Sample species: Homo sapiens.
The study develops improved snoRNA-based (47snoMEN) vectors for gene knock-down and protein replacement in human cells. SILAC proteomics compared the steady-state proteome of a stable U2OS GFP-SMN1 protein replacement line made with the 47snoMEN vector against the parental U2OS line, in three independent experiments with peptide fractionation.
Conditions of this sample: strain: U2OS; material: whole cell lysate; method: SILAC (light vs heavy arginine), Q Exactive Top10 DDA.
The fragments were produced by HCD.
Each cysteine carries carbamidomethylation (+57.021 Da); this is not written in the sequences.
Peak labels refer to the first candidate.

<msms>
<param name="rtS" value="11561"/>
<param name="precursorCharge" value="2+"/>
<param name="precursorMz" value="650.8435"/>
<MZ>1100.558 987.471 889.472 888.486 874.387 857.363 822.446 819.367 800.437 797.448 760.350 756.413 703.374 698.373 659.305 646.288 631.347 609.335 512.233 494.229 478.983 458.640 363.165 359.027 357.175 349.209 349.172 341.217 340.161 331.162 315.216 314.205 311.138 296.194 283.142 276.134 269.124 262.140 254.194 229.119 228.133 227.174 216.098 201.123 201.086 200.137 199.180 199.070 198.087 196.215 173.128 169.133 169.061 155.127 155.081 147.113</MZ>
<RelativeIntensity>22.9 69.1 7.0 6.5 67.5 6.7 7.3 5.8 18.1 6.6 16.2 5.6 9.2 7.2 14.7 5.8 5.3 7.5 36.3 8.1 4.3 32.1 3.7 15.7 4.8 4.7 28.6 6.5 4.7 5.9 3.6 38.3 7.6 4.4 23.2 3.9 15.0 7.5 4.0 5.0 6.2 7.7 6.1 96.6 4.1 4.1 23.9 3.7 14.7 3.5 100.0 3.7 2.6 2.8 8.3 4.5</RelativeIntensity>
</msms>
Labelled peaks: a2 173.128, b2 201.123, y8 987.471, y7 874.387, b3 314.205, y4 512.233, y3 349.172, int. LI-28 199.180, int. FY-28 283.142, y9 1100.558, y6 760.350, y5 659.305, int. NT-18 198.087, y4-18 494.229, int. LI 227.174, int. FY 311.138, y2 262.140, y7-17 857.363, int. IIN 341.217, int. IN 228.133, int. NT 216.098, y3-18 331.162, y1 147.113, b3-18 296.194, int. IN-28 200.137, int. NTF 363.165
Proposed peptides:
1. SLIINTFYSN[Deamidated]K - 99%
Chemical formula: C60H93N13O19; Error: +1.1 ppm; Explained intensity: 74%; Cleavages seen: 9 of 10; Neutral mass: 1299.672 Da; Stretches of unproven order: S1-L2